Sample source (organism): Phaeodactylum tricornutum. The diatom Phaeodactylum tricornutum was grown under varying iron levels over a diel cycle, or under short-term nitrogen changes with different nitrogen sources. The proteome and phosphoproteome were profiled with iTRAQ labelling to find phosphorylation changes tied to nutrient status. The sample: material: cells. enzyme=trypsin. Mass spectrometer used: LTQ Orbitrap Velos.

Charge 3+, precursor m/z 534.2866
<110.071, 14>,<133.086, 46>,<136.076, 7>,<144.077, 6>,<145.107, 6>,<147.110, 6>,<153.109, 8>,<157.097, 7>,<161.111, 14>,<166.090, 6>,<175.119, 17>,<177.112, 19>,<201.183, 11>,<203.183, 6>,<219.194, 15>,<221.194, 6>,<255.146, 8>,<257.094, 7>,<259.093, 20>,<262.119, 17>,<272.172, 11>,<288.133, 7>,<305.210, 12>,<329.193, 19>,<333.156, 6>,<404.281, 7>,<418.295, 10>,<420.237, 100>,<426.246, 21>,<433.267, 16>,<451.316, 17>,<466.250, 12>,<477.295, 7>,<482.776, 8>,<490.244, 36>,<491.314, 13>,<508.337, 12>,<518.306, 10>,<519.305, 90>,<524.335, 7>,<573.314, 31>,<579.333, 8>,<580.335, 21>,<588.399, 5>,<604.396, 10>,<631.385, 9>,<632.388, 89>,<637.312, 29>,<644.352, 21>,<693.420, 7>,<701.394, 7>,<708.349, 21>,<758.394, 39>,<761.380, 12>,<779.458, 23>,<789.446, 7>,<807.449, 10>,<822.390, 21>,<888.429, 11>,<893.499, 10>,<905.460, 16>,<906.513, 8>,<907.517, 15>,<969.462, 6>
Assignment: [+304.2054]-DVLFNAFAM[+15.9949]PR
Confidence in the match: firm
Other contenders: none
Modifications: an iTRAQ 8-plex tag on the N-terminus and oxidation on M9
Chemical formula: C66[13C]7H113N18[15N]O19S
Precursor mass error: -0.4 ppm
Bonds covered: 9 of 10
Protein match: Uncharacterized protein (PTTT1_LOCUS4942, A0A8J9T5N7)
Organism: Phaeodactylum tricornutum
Ion assignments:
y1: 175.119
y2-NH3: 255.146
internal-FN: 262.119
y2: 272.172
cleaved tag: 305.210
internal-FNA: 333.156
b1: 420.237
y4-CH4SO: 426.246
y4: 490.244
a2: 491.314
b2: 519.305
y5-CH4SO: 573.314
a3: 604.396
b3: 632.388
y5: 637.312
y6-CH4SO: 644.352
y6: 708.349
y7-CH4SO: 758.394
b4: 779.458
y7: 822.390
b5: 893.499
y8-CH4SO: 905.460
y8: 969.462